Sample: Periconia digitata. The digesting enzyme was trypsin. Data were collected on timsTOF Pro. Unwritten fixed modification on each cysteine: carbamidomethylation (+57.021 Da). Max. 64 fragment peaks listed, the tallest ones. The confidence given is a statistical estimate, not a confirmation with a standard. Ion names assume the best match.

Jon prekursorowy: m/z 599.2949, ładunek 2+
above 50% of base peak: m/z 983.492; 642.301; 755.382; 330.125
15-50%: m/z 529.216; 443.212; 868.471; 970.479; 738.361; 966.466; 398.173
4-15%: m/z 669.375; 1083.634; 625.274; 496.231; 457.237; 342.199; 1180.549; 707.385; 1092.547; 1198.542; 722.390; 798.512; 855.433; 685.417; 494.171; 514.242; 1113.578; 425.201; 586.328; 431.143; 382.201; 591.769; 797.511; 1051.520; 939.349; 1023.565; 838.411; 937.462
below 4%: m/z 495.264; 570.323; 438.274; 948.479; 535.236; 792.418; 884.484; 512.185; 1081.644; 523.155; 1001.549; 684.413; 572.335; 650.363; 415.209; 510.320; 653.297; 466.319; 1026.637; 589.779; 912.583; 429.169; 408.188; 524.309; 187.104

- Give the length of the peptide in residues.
  It has 10 residues.

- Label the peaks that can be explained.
  983.492 y8 | 642.301 y5 | 755.382 y6 | 330.125 b3 | 529.216 y4 | 443.212 b4 | 868.471 y7 | 738.361 y6-NH3 | 966.466 y8-NH3 | 398.173 y3 | 669.375 b6 | 625.274 y5-NH3 | 496.231 int(LMHN) | 342.199 int(DLL) | 425.201 b4-H2O | 1051.520 b9 | 937.462 b8 | 512.185 y4-NH3 | 187.104 a2

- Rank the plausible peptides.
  {"DVDLLLMHNQ": "very strong"}

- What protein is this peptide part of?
  60S ribosomal protein L32 (PDIGIT_LOCUS14046, A0A9W4UR92), residues 143 to 152.